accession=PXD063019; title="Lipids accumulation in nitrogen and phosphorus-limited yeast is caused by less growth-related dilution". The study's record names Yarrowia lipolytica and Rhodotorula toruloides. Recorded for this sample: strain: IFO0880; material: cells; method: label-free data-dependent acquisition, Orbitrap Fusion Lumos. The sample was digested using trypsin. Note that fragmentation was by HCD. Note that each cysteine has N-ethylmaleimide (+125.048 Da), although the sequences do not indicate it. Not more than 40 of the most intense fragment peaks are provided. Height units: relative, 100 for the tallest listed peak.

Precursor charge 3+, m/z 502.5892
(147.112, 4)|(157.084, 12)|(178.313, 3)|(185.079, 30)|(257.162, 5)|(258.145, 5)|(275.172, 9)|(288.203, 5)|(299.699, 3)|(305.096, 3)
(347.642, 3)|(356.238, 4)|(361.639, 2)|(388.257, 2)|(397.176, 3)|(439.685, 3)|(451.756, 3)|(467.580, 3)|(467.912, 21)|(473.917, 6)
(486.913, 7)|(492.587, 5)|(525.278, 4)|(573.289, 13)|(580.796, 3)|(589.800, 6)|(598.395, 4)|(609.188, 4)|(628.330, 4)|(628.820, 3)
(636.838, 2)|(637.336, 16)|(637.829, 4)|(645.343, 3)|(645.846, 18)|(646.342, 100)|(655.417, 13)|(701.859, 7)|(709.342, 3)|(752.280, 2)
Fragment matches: 147.11 y_1; 257.16 y_2-H2O; 258.15 y_2-NH3; 275.17 y_2; 299.70 y_5++; 388.26 y_3; 598.40 y_5; 636.84 y_11-H2O++; 655.42 y_6; 752.28 b_6
Call: SQLEQLVGPLIQK, carrying an iron(III) ion in place of three protons (+52.911 Da) at an undetermined site (0.90)
Precursor neutral mass: 1504.746 Da